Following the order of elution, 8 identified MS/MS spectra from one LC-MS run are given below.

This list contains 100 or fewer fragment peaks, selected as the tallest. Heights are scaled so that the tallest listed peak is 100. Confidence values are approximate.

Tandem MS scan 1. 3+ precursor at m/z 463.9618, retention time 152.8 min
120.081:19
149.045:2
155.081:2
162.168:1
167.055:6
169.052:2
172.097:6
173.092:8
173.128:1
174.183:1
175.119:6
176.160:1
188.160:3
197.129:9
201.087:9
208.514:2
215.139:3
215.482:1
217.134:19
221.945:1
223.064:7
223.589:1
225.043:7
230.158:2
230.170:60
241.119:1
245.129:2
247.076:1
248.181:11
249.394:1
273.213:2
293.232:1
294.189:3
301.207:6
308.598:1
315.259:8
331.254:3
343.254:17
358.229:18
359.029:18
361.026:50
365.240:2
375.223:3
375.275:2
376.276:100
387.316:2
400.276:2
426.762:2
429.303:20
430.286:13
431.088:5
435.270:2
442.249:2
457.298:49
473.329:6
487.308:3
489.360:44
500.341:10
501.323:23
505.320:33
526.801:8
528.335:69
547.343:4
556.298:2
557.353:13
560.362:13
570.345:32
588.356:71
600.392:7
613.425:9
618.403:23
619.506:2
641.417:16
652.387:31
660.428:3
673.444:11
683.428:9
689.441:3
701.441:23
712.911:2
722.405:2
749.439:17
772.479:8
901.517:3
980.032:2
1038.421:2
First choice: [TMT6plex]-ISASLAELK[TMT6plex]
Confidence: 99%
Peak assignments: 230.17 [intact tag] | 315.26 [a1] | 343.25 [b1] | 376.28 [y1] | 430.29 [b2] | 473.33 [a3] | 489.36 [y2] | 501.32 [b3] | 560.36 [a4] | 570.35 [b4-H2O] | 588.36 [b4] | 600.39 [y3-H2O] | 618.40 [y3] | 673.44 [a5] | 683.43 [b5-H2O] | 689.44 [y4] | 701.44 [b5] | 772.48 [b6] | 901.52 [b7]

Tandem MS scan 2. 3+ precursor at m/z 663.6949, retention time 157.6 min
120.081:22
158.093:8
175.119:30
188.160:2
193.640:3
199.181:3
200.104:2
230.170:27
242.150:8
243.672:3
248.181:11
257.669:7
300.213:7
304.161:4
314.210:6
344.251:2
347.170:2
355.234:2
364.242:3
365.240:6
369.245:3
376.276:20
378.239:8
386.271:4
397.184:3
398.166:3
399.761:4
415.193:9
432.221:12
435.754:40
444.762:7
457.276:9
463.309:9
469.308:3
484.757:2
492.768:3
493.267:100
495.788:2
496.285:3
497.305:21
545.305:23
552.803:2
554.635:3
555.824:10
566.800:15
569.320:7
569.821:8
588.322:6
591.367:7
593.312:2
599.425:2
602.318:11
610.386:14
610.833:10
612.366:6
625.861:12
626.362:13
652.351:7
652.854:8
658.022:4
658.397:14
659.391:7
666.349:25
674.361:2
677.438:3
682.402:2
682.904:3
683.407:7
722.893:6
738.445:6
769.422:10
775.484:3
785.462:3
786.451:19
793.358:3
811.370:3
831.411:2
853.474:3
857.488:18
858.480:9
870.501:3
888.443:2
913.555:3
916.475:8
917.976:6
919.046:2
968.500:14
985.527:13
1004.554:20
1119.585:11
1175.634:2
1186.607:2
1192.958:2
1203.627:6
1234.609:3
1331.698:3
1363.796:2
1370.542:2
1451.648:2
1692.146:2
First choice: [TMT6plex]-RQLQDDFAQLLQER
Confidence: 99%
Peak assignments: 120.08 [immonium F] | 158.09 [y1-NH3] | 175.12 [y1] | 193.64 [b1^2] | 200.10 [AQ internal] | 230.17 [intact tag] | 242.15 [QL internal] | 257.67 [b2^2] | 304.16 [y2] | 314.21 [b3^2] | 347.17 [FAQ internal] | 355.23 [QLL internal] | 378.24 [b4^2] | 386.27 [b1] | 415.19 [y3-NH3] | 432.22 [y3] | 435.75 [b5^2] | 484.76 [b6-NH3^2] | 493.27 [b6^2] | 497.31 [b2-NH3] | 545.31 [y4] | 566.80 [b7^2] | 593.31 [b8-H2O^2] | 599.43 [a3] | 602.32 [b8^2] | 610.39 [b3-NH3] | 658.02 [precursor-NH3^3] | 666.35 [b9^2] | 722.89 [b10^2] | 738.45 [b4-NH3] | 769.42 [y6-NH3] | 786.45 [y6] | 853.47 [b5-NH3] | 857.49 [y7] | 870.50 [b5] | 968.50 [b6-NH3] | 985.53 [b6] | 1004.55 [y8] | 1119.59 [y9] | 1175.63 [a8] | 1186.61 [b8-NH3] | 1203.63 [b8] | 1234.61 [y10] | 1331.70 [b9]

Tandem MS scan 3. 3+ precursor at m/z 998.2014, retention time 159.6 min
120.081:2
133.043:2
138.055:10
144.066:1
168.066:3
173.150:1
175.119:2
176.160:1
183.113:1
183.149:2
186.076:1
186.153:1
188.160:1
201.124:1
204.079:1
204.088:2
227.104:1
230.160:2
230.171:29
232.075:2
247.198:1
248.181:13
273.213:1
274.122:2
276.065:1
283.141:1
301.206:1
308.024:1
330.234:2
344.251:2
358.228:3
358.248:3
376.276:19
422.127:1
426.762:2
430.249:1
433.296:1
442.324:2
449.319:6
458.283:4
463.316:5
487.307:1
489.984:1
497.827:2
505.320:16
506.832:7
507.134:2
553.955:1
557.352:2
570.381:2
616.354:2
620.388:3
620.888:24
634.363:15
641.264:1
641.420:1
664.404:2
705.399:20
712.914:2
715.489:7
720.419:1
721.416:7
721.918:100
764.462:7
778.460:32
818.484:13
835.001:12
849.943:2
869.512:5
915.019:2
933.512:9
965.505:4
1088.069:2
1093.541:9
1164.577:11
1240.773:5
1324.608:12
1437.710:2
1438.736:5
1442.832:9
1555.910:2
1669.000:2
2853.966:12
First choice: [TMT6plex]-QK[TMT6plex]PISIDSDLLC[Carbamidomethyl]AC[Carbamidomethyl]DLAEEK[TMT6plex]
Confidence: 99%
Peak assignments: 133.04 [immonium C(cam)] | 183.11 [IS-H2O internal] | 201.12 [IS internal] | 204.08 [C[Carbamidomethyl]A-CO internal] | 230.17 [intact tag] | 232.08 [C[Carbamidomethyl]A internal] | 274.12 [LC[Carbamidomethyl] internal] | 276.07 [C[Carbamidomethyl]D internal] | 330.23 [a1] | 358.23 [b1] | 358.25 [b2^2] | 376.28 [y1] | 463.32 [b4^2] | 487.31 [y2-H2O] | 497.83 [b5-H2O^2] | 505.32 [y2] | 506.83 [b5^2] | 507.13 [C[Carbamidomethyl]AC[Carbamidomethyl]D internal] | 616.35 [y3-H2O] | 620.89 [b7^2] | 634.36 [y3] | 664.40 [b8^2] | 705.40 [y4] | 712.91 [b9-H2O^2] | 715.49 [b2] | 721.92 [b9^2] | 778.46 [b10^2] | 818.48 [y5] | 835.00 [b11^2] | 915.02 [b12^2] | 933.51 [y6] | 1088.07 [b15^2] | 1093.54 [y7] | 1164.58 [y8] | 1240.77 [b7] | 1324.61 [y9] | 1442.83 [b9] | 1555.91 [b10] | 1669.00 [b11]

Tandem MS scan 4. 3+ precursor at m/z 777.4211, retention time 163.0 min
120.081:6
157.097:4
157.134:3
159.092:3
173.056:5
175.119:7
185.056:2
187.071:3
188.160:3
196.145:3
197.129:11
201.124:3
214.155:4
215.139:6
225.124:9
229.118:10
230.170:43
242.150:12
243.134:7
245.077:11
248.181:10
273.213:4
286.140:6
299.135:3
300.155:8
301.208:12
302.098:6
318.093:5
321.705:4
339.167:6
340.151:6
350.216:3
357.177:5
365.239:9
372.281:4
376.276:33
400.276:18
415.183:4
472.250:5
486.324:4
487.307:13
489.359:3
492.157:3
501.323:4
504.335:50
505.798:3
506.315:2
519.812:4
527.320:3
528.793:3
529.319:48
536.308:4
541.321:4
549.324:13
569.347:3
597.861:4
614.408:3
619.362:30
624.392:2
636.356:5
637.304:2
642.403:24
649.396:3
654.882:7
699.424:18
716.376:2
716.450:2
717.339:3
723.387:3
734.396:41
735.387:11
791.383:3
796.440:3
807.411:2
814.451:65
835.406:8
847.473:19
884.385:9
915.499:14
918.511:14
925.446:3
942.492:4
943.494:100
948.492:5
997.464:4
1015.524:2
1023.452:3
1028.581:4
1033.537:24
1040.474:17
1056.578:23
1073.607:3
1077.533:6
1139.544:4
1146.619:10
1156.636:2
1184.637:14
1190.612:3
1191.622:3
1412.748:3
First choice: [TMT6plex]-AVELGDELQIDAIDDQK[TMT6plex]
Confidence: 99%
Peak assignments: 173.06 [GD internal] | 187.07 [DA internal] | 201.12 [VE-CO internal] | 214.16 [LQ-CO internal] | 215.14 [EL-CO internal] | 225.12 [EL-H2O internal] | 229.12 [VE internal] | 230.17 [intact tag] | 242.15 [LQ internal] | 243.13 [EL internal] | 245.08 [DE internal] | 273.21 [a1] | 286.14 [LGD internal] | 300.16 [ELG internal] | 301.21 [b1] | 302.10 [GDE internal] | 357.18 [QID internal] | 372.28 [a2] | 376.28 [y1] | 400.28 [b2] | 415.18 [ELGD internal] | 486.32 [y2-H2O] | 487.31 [y2-NH3] | 501.32 [a3] | 504.34 [y2] | 529.32 [b3] | 614.41 [a4] | 619.36 [y3] | 624.39 [b4-H2O] | 642.40 [b4] | 699.42 [b5] | 716.38 [y4-H2O] | 734.40 [y4] | 796.44 [b6-H2O] | 807.41 [y12-H2O^2] | 814.45 [b6] | 847.47 [y5] | 915.50 [a7] | 918.51 [y6] | 943.49 [b7] | 1015.52 [y16^2] | 1028.58 [a8] | 1033.54 [y7] | 1056.58 [b8] | 1146.62 [y8] | 1156.64 [a9] | 1184.64 [b9] | 1412.75 [b11]

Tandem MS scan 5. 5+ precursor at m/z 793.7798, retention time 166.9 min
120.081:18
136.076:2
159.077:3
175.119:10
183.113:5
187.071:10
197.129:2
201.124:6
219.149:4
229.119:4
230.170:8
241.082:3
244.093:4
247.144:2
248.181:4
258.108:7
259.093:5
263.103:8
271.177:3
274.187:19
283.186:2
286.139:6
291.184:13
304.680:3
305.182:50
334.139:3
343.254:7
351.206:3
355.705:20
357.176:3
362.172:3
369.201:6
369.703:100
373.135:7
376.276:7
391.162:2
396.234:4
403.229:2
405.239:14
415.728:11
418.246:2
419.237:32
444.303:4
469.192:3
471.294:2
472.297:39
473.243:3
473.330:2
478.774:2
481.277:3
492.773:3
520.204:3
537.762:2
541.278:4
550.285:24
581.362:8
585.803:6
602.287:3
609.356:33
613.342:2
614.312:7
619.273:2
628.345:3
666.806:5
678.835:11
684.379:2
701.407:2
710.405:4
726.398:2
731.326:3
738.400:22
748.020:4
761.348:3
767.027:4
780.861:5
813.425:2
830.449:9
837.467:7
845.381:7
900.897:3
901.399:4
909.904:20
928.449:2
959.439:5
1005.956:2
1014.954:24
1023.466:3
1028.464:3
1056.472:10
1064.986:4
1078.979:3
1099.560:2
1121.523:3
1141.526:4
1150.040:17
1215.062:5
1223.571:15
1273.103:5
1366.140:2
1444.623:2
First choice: [TMT6plex]-LEHEVFDAGEVFGIM[Oxidation]QVEEVEEEEDEAAREVR
Confidence: 99%
Peak assignments: 120.08 [immonium F] | 159.08 [DA-CO internal] | 175.12 [y1] | 187.07 [DA internal] | 201.12 [EV-CO internal] | 219.15 [VF-CO internal] | 229.12 [EV internal] | 230.17 [intact tag] | 241.08 [EE-H2O internal] | 244.09 [DAG internal] | 247.14 [VF internal] | 258.11 [AGE internal] | 259.09 [EE internal] | 263.10 [FD internal] | 274.19 [y2] | 286.14 [GEV internal] | 305.18 [b3^2] | 334.14 [FDA internal] | 343.25 [b1] | 351.21 [y6^2] | 357.18 [QVE internal] | 362.17 [VFD internal] | 369.70 [b4^2] | 373.14 [DAGE internal] | 391.16 [FDAG internal] | 403.23 [y3] | 415.73 [y7^2] | 419.24 [b5^2] | 444.30 [a2] | 472.30 [b2] | 473.24 [y8^2] | 492.77 [b6^2] | 537.76 [y9^2] | 541.28 [b7-H2O^2] | 550.29 [b7^2] | 581.36 [a3] | 585.80 [b8^2] | 602.29 [y10^2] | 609.36 [b3] | 613.34 [y5-NH3] | 614.31 [b9^2] | 666.81 [y11^2] | 678.84 [b10^2] | 684.38 [y6-NH3] | 701.41 [y6] | 710.41 [a4] | 731.33 [y12^2] | 738.40 [b4] | 780.86 [y13^2] | 813.43 [y7-NH3] | 830.45 [y7] | 837.47 [b5] | 845.38 [y14^2] | 900.90 [y15-H2O^2] | 901.40 [y15-H2O^2 M+1] | 909.90 [y15^2] | 928.45 [y8-NH3] | 959.44 [y16^2] | 1014.95 [y17-NH3^2] | 1023.47 [y17^2] | 1099.56 [b7] | 1444.62 [y12-NH3]

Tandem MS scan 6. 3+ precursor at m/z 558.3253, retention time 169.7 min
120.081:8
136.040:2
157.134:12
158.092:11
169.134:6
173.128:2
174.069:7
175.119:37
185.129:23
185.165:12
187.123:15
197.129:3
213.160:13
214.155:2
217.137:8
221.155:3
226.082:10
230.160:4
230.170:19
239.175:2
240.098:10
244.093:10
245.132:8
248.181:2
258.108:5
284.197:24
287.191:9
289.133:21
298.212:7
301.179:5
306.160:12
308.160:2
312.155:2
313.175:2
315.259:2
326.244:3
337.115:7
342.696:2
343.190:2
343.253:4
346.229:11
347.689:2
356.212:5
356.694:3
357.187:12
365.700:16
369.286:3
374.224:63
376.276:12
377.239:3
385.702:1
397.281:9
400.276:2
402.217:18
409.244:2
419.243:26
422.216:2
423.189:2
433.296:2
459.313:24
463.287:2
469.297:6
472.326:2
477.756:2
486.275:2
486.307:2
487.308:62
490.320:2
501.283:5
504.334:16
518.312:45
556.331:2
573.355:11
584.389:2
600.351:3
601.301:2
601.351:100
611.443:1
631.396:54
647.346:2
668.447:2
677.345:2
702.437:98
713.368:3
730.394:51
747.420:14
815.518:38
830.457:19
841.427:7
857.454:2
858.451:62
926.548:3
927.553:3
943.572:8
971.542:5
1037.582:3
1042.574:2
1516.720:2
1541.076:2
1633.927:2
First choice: [TMT6plex]-GSLNEQIALVLMR
Confidence: 99%
Peak assignments: 157.13 [IA-CO internal] | 158.09 [y1-NH3] | 175.12 [y1] | 185.13 [IA internal] | 185.17 [LV-CO internal] | 213.16 [LV internal] | 217.14 [LM-CO internal] | 226.08 [NE-H2O internal] | 230.17 [intact tag] | 240.10 [EQ-H2O internal] | 244.09 [NE internal] | 245.13 [LM internal] | 258.11 [EQ internal] | 284.20 [ALV internal] | 287.19 [b1] | 289.13 [y2-NH3] | 298.21 [IAL internal] | 306.16 [y2] | 326.24 [LVL internal] | 346.23 [a2] | 356.21 [b2-H2O] | 374.22 [b2] | 397.28 [IALV internal] | 402.22 [y3-NH3] | 419.24 [y3] | 459.31 [a3] | 469.30 [b3-H2O] | 487.31 [b3] | 501.28 [y4-NH3] | 518.31 [y4] | 573.36 [a4] | 601.35 [b4] | 631.40 [y5] | 702.44 [y6] | 713.37 [b5-NH3] | 730.39 [b5] | 815.52 [y7] | 830.46 [a6] | 841.43 [b6-NH3] | 858.45 [b6] | 926.55 [y8-NH3] | 927.55 [y8-NH3 M+1] | 943.57 [y8] | 971.54 [b7] | 1042.57 [b8]

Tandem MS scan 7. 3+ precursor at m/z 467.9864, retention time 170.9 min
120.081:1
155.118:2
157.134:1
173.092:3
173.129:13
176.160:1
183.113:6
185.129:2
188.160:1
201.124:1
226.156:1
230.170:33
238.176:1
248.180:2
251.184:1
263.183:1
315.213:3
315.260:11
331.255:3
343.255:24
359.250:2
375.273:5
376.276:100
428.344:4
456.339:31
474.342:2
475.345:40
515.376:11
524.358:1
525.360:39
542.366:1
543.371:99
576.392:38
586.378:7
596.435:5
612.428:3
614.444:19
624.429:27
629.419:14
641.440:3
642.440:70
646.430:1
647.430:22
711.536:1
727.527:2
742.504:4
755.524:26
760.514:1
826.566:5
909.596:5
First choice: [TMT6plex]-LLSVLATVK[TMT6plex]
Confidence: 99%
Peak assignments: 157.13 [LA-CO internal] | 173.09 [AT internal] | 173.13 [LS-CO internal] | 183.11 [LS-H2O internal] | 185.13 [LA internal] | 201.12 [LS internal] | 230.17 [intact tag] | 238.18 [y2^2] | 315.21 [y4-H2O^2] | 315.26 [a1] | 343.26 [b1] | 359.25 [y1-NH3] | 376.28 [y1] | 428.34 [a2] | 456.34 [b2] | 475.35 [y2] | 515.38 [a3] | 525.36 [b3-H2O] | 543.37 [b3] | 576.39 [y3] | 614.44 [a4] | 624.43 [b4-H2O] | 629.42 [y4-H2O] | 642.44 [b4] | 647.43 [y4] | 727.53 [a5] | 742.50 [y5-H2O] | 755.52 [b5] | 760.51 [y5] | 826.57 [b6] | 909.60 [b7-H2O]

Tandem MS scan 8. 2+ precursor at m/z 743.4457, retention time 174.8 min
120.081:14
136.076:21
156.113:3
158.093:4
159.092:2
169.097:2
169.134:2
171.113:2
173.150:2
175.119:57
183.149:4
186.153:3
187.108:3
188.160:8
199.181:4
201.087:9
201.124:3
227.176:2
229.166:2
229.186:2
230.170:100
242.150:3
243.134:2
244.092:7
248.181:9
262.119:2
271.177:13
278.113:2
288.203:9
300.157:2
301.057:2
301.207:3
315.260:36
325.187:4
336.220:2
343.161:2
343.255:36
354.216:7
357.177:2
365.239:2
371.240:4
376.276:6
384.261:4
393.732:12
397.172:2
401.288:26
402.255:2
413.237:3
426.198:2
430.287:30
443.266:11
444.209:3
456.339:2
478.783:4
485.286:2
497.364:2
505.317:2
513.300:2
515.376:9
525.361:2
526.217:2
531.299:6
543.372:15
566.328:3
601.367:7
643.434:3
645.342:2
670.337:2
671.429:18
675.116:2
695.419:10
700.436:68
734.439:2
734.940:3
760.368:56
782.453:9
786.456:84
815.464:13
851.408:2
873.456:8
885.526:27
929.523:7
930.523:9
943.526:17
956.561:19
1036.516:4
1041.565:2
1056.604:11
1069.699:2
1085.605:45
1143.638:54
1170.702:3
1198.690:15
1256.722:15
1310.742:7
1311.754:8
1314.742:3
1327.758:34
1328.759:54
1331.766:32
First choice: [TMT6plex]-LSLQDVAELIR
Confidence: 99%
Peak assignments: 158.09 [y1-NH3] | 171.11 [VA internal] | 175.12 [y1] | 199.18 [LI-CO internal] | 201.09 [AE internal] | 201.12 [SL internal] | 227.18 [LI internal] | 230.17 [intact tag] | 242.15 [LQ internal] | 243.13 [EL internal] | 244.09 [QD internal] | 271.18 [y2-NH3] | 288.20 [y2] | 300.16 [VAE internal] | 315.26 [a1] | 343.16 [QDV internal] | 343.26 [b1] | 357.18 [LQD internal] | 384.26 [y3-NH3] | 401.29 [y3] | 413.24 [VAEL internal] | 430.29 [b2] | 444.21 [SLQD internal] | 513.30 [y4-NH3] | 515.38 [a3] | 525.36 [b3-H2O] | 543.37 [b3] | 601.37 [y5] | 643.43 [a4] | 671.43 [b4] | 700.44 [y6] | 734.44 [precursor-H2O^2] | 734.94 [precursor-NH3^2] | 786.46 [b5] | 815.46 [y7] | 885.53 [b6] | 943.53 [y8] | 956.56 [b7] | 1056.60 [y9] | 1085.61 [b8] | 1143.64 [y10] | 1170.70 [a9] | 1198.69 [b9]
Looks chimeric with: [TMT6plex]-ATENDIYNFFSPLNPVR (3+, m/z 742.72): 371.24 [y3] | 402.26 [b2] | 485.29 [y4] | 531.30 [b3] | 645.34 [b4] | 695.42 [y6] | 760.37 [b5] | 782.45 [y7] | 873.46 [b6] | 929.52 [y8] | 1036.52 [b7]

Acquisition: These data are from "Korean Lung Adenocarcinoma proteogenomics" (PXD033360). The material is from Homo sapiens. Sample details: material: lung tissue; clinical group: never-smoker lung adenocarcinoma without EGFR or ALK alteration; extract: tryptic peptides, high-pH reversed-phase fraction, global proteome; fraction: 15. Proteolysis: trypsin. Spectra from Q Exactive, fragmentation method HCD.